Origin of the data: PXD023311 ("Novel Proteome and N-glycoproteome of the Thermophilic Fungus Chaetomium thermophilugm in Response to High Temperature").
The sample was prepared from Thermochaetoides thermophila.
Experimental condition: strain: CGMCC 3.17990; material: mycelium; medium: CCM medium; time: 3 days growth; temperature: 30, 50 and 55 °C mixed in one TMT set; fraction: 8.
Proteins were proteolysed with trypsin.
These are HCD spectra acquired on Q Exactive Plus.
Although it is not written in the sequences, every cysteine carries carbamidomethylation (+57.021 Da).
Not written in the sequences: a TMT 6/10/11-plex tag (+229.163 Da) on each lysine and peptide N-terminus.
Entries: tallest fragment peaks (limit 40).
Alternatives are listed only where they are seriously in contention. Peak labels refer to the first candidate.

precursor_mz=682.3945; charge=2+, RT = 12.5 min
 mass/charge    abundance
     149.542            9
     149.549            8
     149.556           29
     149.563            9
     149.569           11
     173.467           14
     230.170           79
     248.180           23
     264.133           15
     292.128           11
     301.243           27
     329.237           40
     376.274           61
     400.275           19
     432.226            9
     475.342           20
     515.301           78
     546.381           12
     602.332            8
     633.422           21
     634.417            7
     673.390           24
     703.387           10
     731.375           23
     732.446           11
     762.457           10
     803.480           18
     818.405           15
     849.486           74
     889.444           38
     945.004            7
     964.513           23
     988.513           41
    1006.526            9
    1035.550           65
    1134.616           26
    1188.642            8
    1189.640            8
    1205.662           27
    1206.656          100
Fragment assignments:
- 376.27: y1
- 475.34: y2
- 546.38: y3
- 762.46: y5
- 849.49: y6
- 964.51: y7
- 1035.55: y8
- 329.24: b1
- 400.28: b2
- 515.30: b3
- 602.33: b4
- 731.38: b5
- 818.41: b6
- 889.44: b7
- 988.51: b8
- 301.24: a1
- 673.39: prec-H2O²⁺
- 230.17: cleaved tag
Proposed sequence: VADSESAVK
Assignment confidence: 0.99
Competing matches: none found
Modified residues: only the fixed ones; Molecular formula: C53[13C]8H104N12[15N]2O20; Theoretical neutral mass: 1362.7760 Da; Explained intensity: 63%; Bond coverage: 8 of 8; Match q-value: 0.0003; Source protein: Uncharacterized protein (CTHT_0000170, G0RXS0); Protein positions: 307-315; Protein's organism: Chaetomium thermophilum; Order not fixed by the main ion series: none